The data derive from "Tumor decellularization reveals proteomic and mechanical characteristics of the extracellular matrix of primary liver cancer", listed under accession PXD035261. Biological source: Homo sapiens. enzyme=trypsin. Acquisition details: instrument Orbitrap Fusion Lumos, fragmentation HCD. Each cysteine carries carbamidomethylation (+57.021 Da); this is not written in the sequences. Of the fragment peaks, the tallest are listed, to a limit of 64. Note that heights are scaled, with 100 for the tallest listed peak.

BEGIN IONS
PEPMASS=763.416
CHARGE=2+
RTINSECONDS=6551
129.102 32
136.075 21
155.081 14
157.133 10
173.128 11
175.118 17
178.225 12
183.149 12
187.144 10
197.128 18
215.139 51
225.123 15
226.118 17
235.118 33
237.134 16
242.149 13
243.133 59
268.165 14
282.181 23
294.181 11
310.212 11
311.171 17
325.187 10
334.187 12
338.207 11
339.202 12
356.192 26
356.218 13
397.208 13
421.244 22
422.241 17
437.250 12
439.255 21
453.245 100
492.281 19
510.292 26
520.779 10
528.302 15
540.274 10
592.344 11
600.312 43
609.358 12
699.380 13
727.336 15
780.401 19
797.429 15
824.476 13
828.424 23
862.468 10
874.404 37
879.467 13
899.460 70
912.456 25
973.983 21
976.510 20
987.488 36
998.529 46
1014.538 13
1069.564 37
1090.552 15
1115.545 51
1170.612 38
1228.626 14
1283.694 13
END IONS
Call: ELLTAVAEVFPHVT, 99%
Protein match: Protein FAM151A (FAM151A, Q8WW52)
Cleavage: one end was not made by the enzyme
Order not fixed by the main ion series: E1-L2, H12-T14
Peaks accounted for:
356.192: y3
453.245: y4
600.312: y5
699.380: y6
828.424: y7
899.460: y8
998.529: y9
1069.564: y10
1170.612: y11
1283.694: y12
243.133: b2
356.218: b3
528.302: b5
225.123: b2-H2O
338.207: b3-H2O
439.255: b4-H2O
510.292: b5-H2O
609.358: b6-H2O
215.139: a2
235.118: internal PH
237.134: internal HV
242.149: internal AVA
334.187: internal PHV